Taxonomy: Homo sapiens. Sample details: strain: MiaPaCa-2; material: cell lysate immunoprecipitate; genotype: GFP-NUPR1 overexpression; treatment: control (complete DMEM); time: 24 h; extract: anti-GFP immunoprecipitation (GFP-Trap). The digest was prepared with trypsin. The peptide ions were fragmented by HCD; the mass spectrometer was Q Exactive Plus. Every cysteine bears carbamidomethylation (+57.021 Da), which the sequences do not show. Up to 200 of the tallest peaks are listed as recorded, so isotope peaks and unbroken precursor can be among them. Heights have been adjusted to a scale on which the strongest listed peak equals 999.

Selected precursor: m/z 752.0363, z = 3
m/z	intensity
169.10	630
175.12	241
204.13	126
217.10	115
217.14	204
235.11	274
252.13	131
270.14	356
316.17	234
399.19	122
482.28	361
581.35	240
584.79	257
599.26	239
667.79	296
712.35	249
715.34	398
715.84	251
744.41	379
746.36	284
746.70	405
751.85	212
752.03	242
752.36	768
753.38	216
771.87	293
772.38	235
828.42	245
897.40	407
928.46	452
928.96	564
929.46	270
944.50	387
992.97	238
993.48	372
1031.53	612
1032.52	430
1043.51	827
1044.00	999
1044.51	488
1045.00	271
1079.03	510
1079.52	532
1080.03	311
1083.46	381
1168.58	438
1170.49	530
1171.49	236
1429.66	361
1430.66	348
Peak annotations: 169.10 is b2, 175.12 is y1, 252.13 is b3-H2O, 270.14 is b3, 399.19 is b4, 482.28 is y4, 581.35 is y5, 584.79 is y10++, 599.26 is b6, 712.35 is b7, 715.34 is y12++, 715.84 is y12++ M+1, 744.41 is y6, 746.36 is precursor-NH3+++, 746.70 is precursor-NH3+++ M+1, 752.03 is precursor+++, 771.87 is y13++, 772.38 is y13++ M+1, 828.42 is y14++, 928.46 is y16++, 944.50 is y8, 992.97 is y17++, 993.48 is y17++ M+1, 1031.53 is y9, 1032.52 is y9 M+1, 1043.51 is y18++, 1044.00 is y18++ M+1, 1044.51 is y18++ M+2, 1045.00 is y18++ M+3, 1079.03 is y19++, 1079.52 is y19++ M+1, 1080.03 is y19++ M+2, 1168.58 is y10, 1429.66 is y12, 1430.66 is y12 M+1
Leading candidate: PATEAELLTCHSAEYVGHLR
Match confidence: 0.99
Not ruled out: nothing close
PTMs: only the fixed ones | Elemental formula: C97H152N28O32S | Calculated monoisotopic mass: 2253.0848 Da | Precursor mass error: +1.0 ppm | Intensity explained: 73% | Bonds covered: 14 of 19 | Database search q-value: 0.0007 | Species: Homo sapiens | Neutral mass: 2253.087 Da | Order not fixed by the main ion series: A5-E6, T9-C10, A13-E14, G17-L19